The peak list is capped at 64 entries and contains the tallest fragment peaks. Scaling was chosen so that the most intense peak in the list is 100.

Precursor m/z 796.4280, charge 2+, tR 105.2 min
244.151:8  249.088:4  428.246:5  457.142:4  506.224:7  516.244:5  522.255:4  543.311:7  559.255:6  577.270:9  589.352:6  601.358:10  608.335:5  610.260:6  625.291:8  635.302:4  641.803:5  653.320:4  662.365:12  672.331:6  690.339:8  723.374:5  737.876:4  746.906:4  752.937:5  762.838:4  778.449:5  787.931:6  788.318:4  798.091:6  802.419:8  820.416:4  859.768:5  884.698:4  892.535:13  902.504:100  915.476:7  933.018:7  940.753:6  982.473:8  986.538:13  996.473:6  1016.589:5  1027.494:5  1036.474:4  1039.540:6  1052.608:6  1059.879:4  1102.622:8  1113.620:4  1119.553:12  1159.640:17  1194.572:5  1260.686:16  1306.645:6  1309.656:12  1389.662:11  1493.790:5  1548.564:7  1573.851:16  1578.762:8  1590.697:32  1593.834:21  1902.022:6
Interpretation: ALM(ox)TGSLPGFVDVIR
Chance of being right: 90%
Alternatives: -
Mods: oxidation on M3
Molecular formula: C71H118N18O21S
Calculated mass: 1590.8440 Da
Bonds covered: 6 of 14
Protein match: GPI ethanolamine phosphate transferase 2, catalytic subunit (PIGG, Q5H8A4)
Protein's organism: Homo sapiens
Precursor neutral mass: 1590.841 Da
Peak assignments:
y5	601.36
y8	902.50
y10	1102.62
y11	1159.64
y12	1260.69
b6	577.27
b7	690.34
b6-H2O	559.26
b7-H2O	672.33
internal PGFVD	516.24

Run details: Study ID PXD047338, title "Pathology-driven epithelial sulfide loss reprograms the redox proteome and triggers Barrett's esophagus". In terms of species, the sample is from Homo sapiens. Recorded for this sample: material: esophageal biopsy. The enzyme used for digestion was trypsin. Instrument | timsTOF Pro 2.